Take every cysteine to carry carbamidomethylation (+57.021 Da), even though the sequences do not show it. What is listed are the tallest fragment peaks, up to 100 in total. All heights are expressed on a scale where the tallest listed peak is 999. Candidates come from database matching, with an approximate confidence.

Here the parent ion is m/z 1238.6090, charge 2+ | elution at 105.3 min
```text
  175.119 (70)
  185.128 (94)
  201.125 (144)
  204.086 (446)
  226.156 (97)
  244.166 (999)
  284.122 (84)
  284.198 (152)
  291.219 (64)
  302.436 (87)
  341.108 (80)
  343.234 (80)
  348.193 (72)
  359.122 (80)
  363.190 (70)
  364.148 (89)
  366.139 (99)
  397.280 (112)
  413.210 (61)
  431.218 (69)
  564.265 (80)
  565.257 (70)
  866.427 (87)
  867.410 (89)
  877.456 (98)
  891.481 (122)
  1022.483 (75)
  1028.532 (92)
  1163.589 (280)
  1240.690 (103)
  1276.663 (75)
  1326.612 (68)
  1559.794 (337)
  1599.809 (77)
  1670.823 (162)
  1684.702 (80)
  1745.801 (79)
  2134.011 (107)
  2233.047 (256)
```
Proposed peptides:
  SLFTDLEAEN(deam)DVLHCVAFAVPK, probability 90%
Molecular formula: C111H170N26O36S
Calculated monoisotopic mass: 2475.1992 Da
Precursor mass error: +1.7 ppm
Bonds covered: 11 of 21
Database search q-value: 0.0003
From protein: Alpha-2-macroglobulin (A2M, P01023)
Location: 72-93
Order not shown by the fragments: S1-L2, T4-D5, L6-E7, E9-D11, V12-L13, V16-A19, P21-K22
Explained peaks:
244.166: y2
343.234: y3
891.481: y8
1028.532: y9
1240.690: y11
1599.809: y14
1670.823: y15
201.125: b2
348.193: b3
564.265: b5
1745.801: b15
2134.011: b19
2233.047: b20
226.156: y2-H2O

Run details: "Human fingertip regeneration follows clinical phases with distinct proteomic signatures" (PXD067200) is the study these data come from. The origin of the sample is Homo sapiens. Digest: trypsin. What were the spectra measured on? Q Exactive HF.